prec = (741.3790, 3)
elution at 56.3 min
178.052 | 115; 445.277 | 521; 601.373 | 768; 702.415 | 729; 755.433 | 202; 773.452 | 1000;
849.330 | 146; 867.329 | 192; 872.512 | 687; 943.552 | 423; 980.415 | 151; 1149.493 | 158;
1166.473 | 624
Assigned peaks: y4 = 445.277 | y6 +GV = 601.373 | y7 +T = 702.415 | y8 +A = 773.452 | y9 +V = 872.512 | y10 +A = 943.552 | b8 = 867.329 | b9 +I = 980.415 | b11 +AD = 1166.473 | y8-18 = 755.433 | b8-18 = 849.330
ID: SGETEDTFIADLAVATGVGQIK
Conf.: probable, 90%
Formula: C96H156N24O36
Precursor mass error: +1.7 ppm
Matched intensity: 95%
Protein: Enolase (eno, A0A9R0UDF2)
Taxon: Amycolatopsis mediterranei
Precursor neutral mass: 2221.115 Da

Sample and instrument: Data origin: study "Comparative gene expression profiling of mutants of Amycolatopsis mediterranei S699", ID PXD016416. The material is from Amycolatopsis mediterranei S699. Experimental condition: material: cells. Digestion of the proteins employed trypsin. For these measurements the instrument was Q Exactive.